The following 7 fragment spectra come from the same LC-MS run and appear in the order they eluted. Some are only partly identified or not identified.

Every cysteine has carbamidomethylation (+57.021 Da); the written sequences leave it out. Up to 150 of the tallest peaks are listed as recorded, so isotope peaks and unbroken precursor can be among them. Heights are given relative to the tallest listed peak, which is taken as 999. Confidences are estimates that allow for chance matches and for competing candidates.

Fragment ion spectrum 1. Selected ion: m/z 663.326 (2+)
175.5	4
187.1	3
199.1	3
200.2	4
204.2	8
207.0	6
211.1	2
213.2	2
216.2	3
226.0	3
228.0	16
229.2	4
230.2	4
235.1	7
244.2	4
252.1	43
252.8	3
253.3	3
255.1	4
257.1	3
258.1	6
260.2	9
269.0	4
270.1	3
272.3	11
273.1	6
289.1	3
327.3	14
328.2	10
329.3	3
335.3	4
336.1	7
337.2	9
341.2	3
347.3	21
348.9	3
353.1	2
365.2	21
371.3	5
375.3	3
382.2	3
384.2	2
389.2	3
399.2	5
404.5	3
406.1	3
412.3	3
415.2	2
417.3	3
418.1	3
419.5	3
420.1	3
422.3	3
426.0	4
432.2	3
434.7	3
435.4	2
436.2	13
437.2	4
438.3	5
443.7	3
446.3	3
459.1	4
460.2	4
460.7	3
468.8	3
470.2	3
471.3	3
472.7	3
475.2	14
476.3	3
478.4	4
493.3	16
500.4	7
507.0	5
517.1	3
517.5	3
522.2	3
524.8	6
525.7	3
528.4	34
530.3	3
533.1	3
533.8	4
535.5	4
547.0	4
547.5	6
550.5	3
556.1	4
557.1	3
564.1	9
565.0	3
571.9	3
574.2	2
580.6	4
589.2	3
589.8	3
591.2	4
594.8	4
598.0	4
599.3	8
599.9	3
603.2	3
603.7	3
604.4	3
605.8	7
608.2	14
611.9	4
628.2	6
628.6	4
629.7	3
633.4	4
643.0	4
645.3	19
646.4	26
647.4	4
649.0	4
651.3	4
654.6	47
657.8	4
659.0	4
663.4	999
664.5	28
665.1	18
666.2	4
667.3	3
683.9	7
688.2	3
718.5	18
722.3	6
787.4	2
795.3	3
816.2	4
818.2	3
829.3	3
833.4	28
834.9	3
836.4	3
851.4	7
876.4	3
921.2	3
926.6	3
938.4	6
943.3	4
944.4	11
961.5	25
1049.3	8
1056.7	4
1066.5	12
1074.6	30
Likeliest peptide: HNLQN(deam)NESQLK, 95%
Bonds covered: 9 of 10 | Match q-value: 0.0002
Matched peaks: prec-H2O^2 at 654.6 | b_2 at 252.1 | y_9 at 1074.6 | y_7 at 833.4 | y_8 at 961.5 | b_3 at 365.2 | y_6 at 718.5 | b_4 at 493.3 | b_5 at 608.2 | b_9 at 1066.5 | a_3 at 337.2 | y_2 at 260.2 | b_2-NH3 at 235.1 | b_7 at 851.4 | b_6 at 722.3 | b_8 at 938.4 | y_10^2 at 594.8

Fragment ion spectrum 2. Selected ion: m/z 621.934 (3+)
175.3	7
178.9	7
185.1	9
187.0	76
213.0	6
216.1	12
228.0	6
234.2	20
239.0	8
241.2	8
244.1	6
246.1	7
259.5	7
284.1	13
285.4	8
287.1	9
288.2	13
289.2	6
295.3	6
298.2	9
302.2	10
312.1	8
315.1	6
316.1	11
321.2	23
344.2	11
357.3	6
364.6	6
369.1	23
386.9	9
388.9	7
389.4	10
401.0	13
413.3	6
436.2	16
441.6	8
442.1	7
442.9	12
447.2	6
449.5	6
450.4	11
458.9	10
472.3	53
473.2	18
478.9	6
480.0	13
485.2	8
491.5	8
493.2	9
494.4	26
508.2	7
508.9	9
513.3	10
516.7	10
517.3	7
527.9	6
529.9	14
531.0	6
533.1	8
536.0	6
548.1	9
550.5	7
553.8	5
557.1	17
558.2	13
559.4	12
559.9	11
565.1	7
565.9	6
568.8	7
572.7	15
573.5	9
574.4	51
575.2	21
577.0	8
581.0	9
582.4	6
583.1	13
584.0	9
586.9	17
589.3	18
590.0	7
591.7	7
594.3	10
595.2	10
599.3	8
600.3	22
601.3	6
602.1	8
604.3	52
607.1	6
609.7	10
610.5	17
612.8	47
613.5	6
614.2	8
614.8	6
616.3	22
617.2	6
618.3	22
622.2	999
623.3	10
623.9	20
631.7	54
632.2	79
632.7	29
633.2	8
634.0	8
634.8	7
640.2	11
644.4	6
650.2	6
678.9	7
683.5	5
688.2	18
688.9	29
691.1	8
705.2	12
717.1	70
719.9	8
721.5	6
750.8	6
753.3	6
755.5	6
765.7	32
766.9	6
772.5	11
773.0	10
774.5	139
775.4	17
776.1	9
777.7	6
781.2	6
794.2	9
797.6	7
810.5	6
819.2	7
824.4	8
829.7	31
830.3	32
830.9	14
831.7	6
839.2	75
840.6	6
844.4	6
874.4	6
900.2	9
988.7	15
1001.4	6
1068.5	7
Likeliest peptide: GEEN(deam)GIDCSQGDKPAER via the M+1 peak, 90%
Bonds covered: 9 of 16
Matched peaks: y_14^2 at 774.5 | b_2 at 187.0 | y_15^2 at 839.2 | y_13^2 at 717.1 | y_11^2 at 631.7 | y_4 at 472.3 | y_10^2 at 574.4 | y_9^2 at 494.4 | y_5 at 600.3 | y_4 isotope at 473.2 | a_3 at 288.2 | b_3 at 316.1 | y_7 at 772.5 | y_5 isotope at 601.3

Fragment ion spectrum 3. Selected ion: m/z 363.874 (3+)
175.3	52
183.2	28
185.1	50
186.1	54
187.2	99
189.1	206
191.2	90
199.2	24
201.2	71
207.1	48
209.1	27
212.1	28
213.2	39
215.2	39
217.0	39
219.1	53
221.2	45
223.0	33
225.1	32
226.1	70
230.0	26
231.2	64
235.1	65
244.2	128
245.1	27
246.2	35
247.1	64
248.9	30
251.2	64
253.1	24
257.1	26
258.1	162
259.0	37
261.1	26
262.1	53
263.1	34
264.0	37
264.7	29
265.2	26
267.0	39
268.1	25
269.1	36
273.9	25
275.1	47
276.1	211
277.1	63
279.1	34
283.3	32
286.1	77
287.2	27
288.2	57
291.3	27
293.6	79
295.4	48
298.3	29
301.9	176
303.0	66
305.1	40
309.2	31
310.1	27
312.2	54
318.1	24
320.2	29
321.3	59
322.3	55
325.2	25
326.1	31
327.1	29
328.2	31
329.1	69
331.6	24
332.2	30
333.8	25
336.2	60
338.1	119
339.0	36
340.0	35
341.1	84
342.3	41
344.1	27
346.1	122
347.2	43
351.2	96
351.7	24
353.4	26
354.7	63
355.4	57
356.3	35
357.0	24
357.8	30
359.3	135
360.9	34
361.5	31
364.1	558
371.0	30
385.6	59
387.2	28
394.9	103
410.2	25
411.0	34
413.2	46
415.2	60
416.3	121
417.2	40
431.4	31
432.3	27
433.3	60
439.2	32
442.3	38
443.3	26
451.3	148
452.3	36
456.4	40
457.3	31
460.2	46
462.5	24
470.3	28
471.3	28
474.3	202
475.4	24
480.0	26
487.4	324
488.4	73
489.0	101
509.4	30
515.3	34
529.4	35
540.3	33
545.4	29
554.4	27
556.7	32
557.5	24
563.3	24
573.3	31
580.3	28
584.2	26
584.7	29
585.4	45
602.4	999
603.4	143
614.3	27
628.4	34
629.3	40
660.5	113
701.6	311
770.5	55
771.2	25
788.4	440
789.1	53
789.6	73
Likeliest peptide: IGMSVN(deam)ALRK, 99%
Bonds covered: 6 of 9 | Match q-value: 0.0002
Matched peaks: y_5 at 602.4 | y_7 at 788.4 | y_4 at 487.4 | y_6 at 701.6 | y_5^2 at 301.9 | y_8-H2O^2 at 451.3 | y_4^2 at 244.2 | y_3 at 416.3 | b_7^2 at 338.1 | y_7^2 at 394.9 | y_9^2 at 489.0 | y_6^2 at 351.2 | y_3 isotope at 417.2

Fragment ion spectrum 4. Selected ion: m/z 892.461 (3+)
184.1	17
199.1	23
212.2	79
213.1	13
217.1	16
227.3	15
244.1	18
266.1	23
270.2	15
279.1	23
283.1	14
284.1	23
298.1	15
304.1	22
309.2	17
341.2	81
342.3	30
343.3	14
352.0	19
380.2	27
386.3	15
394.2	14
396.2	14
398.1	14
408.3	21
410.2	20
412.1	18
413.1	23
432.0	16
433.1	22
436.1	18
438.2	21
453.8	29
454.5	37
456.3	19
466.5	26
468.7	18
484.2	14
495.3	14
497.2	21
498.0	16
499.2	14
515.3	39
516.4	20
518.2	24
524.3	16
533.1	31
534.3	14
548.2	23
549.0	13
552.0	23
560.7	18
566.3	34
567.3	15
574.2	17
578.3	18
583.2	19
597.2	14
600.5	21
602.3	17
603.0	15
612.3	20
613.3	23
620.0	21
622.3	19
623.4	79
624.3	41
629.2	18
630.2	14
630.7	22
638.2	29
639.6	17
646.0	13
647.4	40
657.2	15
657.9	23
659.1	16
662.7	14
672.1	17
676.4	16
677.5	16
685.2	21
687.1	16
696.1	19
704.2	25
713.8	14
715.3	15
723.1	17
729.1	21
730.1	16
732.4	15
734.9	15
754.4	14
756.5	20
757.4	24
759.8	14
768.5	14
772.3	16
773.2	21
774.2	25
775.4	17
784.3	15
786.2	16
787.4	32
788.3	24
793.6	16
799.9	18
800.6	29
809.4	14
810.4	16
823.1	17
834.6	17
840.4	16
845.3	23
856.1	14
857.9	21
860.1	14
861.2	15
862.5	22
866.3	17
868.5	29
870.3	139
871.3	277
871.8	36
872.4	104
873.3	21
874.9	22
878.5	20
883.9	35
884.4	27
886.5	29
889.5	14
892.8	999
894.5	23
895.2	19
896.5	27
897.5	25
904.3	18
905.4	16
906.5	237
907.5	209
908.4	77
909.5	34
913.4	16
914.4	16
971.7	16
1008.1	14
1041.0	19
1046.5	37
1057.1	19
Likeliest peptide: YDIPATAATATSPTPNPVPSVPAN(deam)PPK, 65%
Matched peaks: y_3 at 341.2 | y_9^2 at 454.5 | y_16^2 at 800.6 | b_2 at 279.1 | y_13^2 at 657.9 | y_4 at 456.3 | b_9 at 904.3 | y_2 at 244.1 | y_8 at 810.4 | b_7 at 732.4

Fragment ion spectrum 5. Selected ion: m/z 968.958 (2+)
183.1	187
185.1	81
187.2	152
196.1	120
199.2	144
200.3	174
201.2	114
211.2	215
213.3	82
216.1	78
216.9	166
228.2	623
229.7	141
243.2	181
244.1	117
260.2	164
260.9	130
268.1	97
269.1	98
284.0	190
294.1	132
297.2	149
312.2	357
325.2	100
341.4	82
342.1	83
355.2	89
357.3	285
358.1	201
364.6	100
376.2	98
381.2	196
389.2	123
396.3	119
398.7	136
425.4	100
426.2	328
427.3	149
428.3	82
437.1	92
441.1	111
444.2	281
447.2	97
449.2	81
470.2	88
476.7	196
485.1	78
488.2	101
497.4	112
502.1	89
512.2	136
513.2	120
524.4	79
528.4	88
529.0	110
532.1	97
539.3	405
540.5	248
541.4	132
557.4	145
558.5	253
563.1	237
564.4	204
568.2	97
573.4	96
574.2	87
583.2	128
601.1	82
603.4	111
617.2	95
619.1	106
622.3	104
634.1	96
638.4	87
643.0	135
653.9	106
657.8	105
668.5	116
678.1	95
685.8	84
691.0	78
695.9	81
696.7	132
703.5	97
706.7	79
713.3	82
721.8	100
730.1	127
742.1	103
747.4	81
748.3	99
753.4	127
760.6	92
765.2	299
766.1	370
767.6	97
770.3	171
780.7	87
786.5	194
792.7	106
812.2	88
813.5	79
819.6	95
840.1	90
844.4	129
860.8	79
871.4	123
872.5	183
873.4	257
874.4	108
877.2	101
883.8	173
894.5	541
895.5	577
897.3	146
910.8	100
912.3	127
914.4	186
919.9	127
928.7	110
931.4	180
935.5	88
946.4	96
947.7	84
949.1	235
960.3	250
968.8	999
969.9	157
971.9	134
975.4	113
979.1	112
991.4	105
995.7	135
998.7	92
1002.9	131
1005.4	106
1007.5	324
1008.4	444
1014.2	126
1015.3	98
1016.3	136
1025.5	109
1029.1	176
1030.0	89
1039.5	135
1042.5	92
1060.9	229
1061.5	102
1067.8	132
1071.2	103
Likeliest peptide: ESLNLEDQIESDSSELK via the M+1 peak, 99%
Bonds covered: 9 of 16 | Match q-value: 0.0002
Matched peaks: y_8 at 894.5 | b_5-H2O at 539.3 | b_3-H2O at 312.2 | b_4-H2O at 426.2 | y_9 at 1007.5 | y_7 at 765.2 | b_4 at 444.2 | y_5 at 563.1 | b_2 at 216.9 | y_2 at 260.2 | b_5 at 557.4 | y_3 at 389.2 | b_9 at 1042.5

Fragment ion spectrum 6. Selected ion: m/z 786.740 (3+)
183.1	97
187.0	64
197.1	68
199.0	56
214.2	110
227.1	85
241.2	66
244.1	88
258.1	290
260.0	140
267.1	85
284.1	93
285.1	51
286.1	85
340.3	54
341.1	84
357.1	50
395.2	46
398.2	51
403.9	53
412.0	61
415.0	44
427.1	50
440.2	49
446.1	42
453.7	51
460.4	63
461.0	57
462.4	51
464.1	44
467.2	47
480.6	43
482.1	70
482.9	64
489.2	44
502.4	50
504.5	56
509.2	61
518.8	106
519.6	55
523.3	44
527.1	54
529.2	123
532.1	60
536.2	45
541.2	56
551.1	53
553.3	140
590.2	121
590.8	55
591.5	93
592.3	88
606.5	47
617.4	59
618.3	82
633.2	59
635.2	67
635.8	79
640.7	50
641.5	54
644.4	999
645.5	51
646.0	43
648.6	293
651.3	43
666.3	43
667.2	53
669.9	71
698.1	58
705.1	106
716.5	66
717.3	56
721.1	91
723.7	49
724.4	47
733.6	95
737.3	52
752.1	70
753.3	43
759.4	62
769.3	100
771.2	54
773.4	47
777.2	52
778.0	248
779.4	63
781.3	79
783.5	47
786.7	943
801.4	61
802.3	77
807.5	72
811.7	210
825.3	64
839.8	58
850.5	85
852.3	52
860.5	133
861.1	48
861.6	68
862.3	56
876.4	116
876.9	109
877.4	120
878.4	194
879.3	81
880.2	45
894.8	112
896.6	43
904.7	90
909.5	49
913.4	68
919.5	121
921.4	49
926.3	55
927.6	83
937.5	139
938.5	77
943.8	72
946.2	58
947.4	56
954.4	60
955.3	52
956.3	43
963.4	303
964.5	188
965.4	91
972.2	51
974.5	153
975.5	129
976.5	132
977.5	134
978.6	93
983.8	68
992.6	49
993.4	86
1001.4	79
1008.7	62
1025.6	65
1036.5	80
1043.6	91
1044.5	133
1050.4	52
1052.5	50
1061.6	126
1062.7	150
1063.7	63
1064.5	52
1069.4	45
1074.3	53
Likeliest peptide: IPSRPLDASVSGDVSCVDEILK via the M+1 peak, 99%
Bonds covered: 11 of 21 | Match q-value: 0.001
Matched peaks: y_8 at 963.4 | b_13^2 at 648.6 | y_8 isotope at 964.5 | y_9 at 1062.7 | y_2 at 260.0 | b_9 at 937.5 | y_9-H2O at 1044.5 | b_9-H2O or b_18-H2O^2 at 919.5 | y_7 at 876.4 | b_10^2 at 518.8 | a_2 at 183.1 | b_19^2 at 993.4 | b_8 at 850.5 | y_11^2 at 618.3 | b_10 at 1036.5 | b_9 isotope at 938.5 | b_7 at 779.4 | y_9 isotope at 1063.7 | y_5 at 617.4

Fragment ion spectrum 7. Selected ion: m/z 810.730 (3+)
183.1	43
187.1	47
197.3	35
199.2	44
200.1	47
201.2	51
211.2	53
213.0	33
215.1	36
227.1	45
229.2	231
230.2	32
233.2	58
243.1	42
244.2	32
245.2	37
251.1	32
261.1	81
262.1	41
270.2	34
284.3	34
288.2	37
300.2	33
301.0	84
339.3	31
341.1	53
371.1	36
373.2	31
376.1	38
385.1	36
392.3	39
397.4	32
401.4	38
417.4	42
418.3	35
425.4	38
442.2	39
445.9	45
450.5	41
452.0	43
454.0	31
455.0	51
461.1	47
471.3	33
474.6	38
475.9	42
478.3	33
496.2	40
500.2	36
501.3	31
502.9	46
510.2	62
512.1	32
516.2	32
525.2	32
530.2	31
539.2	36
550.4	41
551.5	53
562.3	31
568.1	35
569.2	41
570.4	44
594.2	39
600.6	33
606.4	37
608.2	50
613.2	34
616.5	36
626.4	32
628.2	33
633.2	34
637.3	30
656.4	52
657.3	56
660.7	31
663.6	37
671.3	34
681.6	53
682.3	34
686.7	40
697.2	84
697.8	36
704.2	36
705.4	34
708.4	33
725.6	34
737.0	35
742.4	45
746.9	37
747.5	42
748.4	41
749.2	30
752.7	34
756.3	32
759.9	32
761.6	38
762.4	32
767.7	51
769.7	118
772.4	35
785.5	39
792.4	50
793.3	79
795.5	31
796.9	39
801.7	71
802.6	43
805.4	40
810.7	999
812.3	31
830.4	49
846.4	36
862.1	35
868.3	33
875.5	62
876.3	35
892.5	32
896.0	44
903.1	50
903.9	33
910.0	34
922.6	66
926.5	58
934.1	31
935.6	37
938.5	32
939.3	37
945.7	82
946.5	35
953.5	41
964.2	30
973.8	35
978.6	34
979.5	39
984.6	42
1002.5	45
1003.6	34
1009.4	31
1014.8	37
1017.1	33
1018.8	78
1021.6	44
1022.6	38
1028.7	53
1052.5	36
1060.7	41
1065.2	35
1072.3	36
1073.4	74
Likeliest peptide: EDGAVSSRNQNGVSSNGPGEILNK via the M+1 peak, 50%
Matched peaks: y_2 at 261.1 | b_16^2 at 801.7 | b_17^2 at 830.4 | y_19^2 at 979.5 | b_2 at 245.2 | y_5 at 616.5 | y_17^2 at 892.5 | b_4 at 373.2

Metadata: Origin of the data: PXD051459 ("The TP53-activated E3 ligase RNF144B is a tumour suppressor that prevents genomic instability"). In terms of species, the sample is from Mus musculus. Experimental condition: material: oncogene-expressing (E1A, HRas G12V) mouse embryonic fibroblasts; genotype: Rnf144b knockdown (shRNA); medium: DMEM with 10% FBS. Protein digestion was performed with trypsin. Peptides were fragmented with HCD and the spectra were recorded on Orbitrap Eclipse. Fragments were measured at unit resolution, so match them within 0.5 m/z.